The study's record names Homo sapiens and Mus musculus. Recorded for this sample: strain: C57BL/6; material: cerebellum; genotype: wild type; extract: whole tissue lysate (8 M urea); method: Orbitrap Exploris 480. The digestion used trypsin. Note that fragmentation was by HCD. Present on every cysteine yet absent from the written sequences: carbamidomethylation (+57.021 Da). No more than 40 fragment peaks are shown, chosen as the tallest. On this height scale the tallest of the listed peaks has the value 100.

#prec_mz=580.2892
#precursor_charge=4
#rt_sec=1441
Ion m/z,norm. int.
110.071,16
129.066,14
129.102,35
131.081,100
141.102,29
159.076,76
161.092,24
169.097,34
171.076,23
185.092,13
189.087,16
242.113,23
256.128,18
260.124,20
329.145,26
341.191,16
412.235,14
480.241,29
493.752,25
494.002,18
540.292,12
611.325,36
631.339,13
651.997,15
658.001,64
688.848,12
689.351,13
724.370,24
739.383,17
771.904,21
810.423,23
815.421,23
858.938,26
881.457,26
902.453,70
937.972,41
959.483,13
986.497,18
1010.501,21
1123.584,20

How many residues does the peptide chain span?
It has 24 residues.

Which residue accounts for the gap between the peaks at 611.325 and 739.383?
The gap equals 128.058 and corresponds to glutamine (Q), which has a residue mass of 128.059.

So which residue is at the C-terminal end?
K, lysine.

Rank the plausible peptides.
{"SATSPASSSGAYKLEAAQAQAHGK": "very strong, 99%"}

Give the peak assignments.
110.07 [Imm-H]; 129.07 [internal-GA]; 129.10 [y1-H2O]; 131.08 [a2]; 141.10 [internal-PA-CO]; 159.08 [b2]; 161.09 [internal-TS-CO]; 169.10 [internal-PA]; 171.08 [internal-TS-H2O]; 185.09 [internal-SP]; 189.09 [internal-TS]; 242.11 [b3-H2O]; 256.13 [internal-SPA]; 260.12 [b3]; 329.15 [b4-H2O]; 341.19 [y3]; 540.29 [y5]; 611.33 [y6]; 658.00 [y20 3+]; 739.38 [y7]; 771.90 [y15 2+]; 810.42 [y8]; 815.42 [y16 2+]; 858.94 [y17 2+]; 881.46 [y9]; 902.45 [y18 2+]; 937.97 [y19 2+]; 986.50 [y20 2+]; 1010.50 [y10]; 1123.58 [y11]

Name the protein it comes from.
Rho guanine nucleotide exchange factor 33 (Arhgef33, Q8BW86, Mus musculus), residues 687 to 710.

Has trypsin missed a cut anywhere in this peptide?
Missed sites: 1, after K13.